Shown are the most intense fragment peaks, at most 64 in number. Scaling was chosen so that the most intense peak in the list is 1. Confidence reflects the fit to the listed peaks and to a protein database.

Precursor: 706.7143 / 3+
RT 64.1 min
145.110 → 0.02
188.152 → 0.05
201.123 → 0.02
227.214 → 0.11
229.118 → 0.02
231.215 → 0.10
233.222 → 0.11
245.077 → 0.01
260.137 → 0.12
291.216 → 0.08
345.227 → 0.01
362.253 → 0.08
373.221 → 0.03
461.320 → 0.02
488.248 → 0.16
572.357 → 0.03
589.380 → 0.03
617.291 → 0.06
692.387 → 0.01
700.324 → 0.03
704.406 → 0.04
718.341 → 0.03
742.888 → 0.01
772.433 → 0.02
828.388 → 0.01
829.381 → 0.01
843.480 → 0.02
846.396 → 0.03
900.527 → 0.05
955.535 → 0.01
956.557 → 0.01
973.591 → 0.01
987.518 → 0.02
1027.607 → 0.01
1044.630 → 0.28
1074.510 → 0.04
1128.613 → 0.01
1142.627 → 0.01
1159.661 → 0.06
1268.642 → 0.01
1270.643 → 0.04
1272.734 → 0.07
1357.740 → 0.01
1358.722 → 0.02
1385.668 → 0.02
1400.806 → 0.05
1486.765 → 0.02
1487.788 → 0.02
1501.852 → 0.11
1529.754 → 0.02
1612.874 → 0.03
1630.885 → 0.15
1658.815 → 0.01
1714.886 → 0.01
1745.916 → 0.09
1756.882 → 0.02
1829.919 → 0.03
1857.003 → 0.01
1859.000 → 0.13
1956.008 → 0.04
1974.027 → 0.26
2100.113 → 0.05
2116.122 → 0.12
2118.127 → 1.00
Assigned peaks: y1 +K(itraq4) at 291.216, y2 +A at 362.253, y3 +V at 461.320, y4 +Q at 589.380, y5 +D at 704.406, y7 +LR at 973.591, y8 +A at 1044.630, y9 +D at 1159.661, y10 +L at 1272.734, y11 +Q at 1400.806, y12 +T at 1501.852, y13 +E at 1630.885, y14 +D at 1745.916, y15 +L at 1859.000, b1 +(itraq4)-D at 260.137, b2 +L at 373.221, b3 +D at 488.248, b4 +E at 617.291, b5 +T at 718.341, b6 +Q at 846.396, b8 +LD at 1074.510, b12 at 1529.754, b14 +QV at 1756.882, y4-NH3 at 572.357, y6-NH3 at 843.480, y7-NH3 at 956.557, y8-NH3 at 1027.607, y9-NH3 at 1142.627, y11-NH3++ at 692.387, y13-H2O at 1612.874, b5-H2O at 700.324, b6-H2O at 828.388, a2 at 345.227, precursor at 2118.127, internal LD-CO at 201.123, internal LD at 229.118, internal DE at 245.077, whole tag at 145.110
Suggested sequence: (itraq4)-DLDETQLDALRDQVAK(itraq4)
Conf.: 0.99
Other possibilities: none found
Monoisotopic mass: 2117.1208 Da; Share of listed intensity explained: 71%; Protein: Small ribosomal subunit protein uS13 (rpsM, Q5F5U9); Position in protein: 47-62; Order not shown by the fragments: L10-R11

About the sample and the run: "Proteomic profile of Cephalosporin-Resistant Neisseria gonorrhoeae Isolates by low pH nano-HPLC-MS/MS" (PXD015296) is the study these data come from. The sample derives from Neisseria gonorrhoeae. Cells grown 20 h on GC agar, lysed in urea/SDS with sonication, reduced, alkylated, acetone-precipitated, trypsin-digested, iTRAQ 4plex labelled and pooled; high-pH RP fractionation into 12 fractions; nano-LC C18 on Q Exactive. Recorded for this sample: material: cells; medium: GC agar; time: 20 h growth; extract: whole-cell lysate, tryptic peptides; itraq channels: reference strain ATCC 49226 (114) and three cephalosporin-resistant clinical isolates (115, 116, 117). Proteolysis was carried out with trypsin. Acquired on Q Exactive.